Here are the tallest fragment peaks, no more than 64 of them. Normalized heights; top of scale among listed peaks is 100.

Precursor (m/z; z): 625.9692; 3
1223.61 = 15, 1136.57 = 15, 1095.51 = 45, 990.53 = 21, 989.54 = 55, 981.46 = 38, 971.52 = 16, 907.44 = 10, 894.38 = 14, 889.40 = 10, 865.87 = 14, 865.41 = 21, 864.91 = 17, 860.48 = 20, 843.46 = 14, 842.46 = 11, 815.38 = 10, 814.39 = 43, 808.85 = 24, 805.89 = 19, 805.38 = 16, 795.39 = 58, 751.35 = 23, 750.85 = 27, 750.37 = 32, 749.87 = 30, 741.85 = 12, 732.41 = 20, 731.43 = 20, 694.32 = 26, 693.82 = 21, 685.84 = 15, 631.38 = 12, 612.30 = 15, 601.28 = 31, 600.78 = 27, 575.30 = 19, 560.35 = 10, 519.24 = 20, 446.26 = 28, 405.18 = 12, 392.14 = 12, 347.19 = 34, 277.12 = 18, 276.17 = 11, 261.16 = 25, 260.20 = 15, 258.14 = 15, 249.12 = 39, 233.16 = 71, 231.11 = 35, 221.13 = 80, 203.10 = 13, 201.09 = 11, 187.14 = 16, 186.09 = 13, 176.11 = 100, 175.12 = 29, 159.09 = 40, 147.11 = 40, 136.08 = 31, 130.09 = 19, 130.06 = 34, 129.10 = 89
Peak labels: 147.11 [y1], 347.19 [y3], 446.26 [y4], 575.30 [y5], 795.39 [y7], 981.46 [y8], 1095.51 [y9], 1223.61 [y10], 612.30 [y10++], 685.84 [y11++], 749.87 [y13++], 814.39 [y14++], 864.91 [y15++], 249.12 [b2], 129.10 [y1-H2O], 130.09 [y1-NH3], 258.14 [y2-H2O], 805.38 [y14-H2O++], 805.89 [y14-NH3++], 231.11 [b2-H2O], 221.13 [a2], 201.09 [int(AE)], 405.18 [int(EGAF)], 136.08 [Imm-Y], 159.09 [Imm-W], 750.37 [y13++ iso1], 865.41 [y15++ iso1]
Putative IDs:
1. FTEGAFKNWGYEVAEK (confidence 0.99)
Mods: none
Elemental formula: C88H122N20O26
Monoisotopic mass: 1874.8839 Da
Mass error: +1.0 ppm
Share of listed intensity explained: 50%
Cleavages seen: 12 of 15
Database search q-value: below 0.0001

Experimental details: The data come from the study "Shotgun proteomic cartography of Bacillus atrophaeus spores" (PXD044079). Source species: Bacillus atrophaeus ATCC 9372. Experimental condition: strain: ATCC 9372; material: spores; extract: SDS-PAGE single band, trypsin digest. The sample was digested using trypsin. Spectrometer: Q Exactive HF.